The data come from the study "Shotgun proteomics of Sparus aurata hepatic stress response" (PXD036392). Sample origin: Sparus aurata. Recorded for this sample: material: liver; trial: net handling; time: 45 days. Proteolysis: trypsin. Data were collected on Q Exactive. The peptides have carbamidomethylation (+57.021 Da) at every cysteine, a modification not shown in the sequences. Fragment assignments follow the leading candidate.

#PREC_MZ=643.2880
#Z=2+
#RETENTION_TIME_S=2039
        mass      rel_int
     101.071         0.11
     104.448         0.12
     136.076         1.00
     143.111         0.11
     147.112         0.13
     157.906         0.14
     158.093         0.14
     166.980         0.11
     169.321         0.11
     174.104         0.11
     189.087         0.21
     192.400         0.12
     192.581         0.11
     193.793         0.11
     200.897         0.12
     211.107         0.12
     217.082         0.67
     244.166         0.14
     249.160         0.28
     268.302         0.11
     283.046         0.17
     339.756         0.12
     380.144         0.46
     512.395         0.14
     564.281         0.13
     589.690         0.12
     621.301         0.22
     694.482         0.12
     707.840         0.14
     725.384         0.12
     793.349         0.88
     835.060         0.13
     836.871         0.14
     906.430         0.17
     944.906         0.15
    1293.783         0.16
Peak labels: 147.112 = y1 +K; 564.281 = y5; 621.301 = y6 +G; 793.349 = y8 +GD; 906.430 = y9 +I; 217.082 = b2 +SE; 380.144 = b3 +Y; 189.087 = a2; 136.076 = immonium Y
Best candidate: SEYIGDGSACVK
ID confidence: very strong
Next best: none found
Chemical formula: C53H84N14O21S; Error: -3.2 ppm; Matched intensity: 52%; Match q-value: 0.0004; Organism: Sparus aurata; Observed mass: 1284.561 Da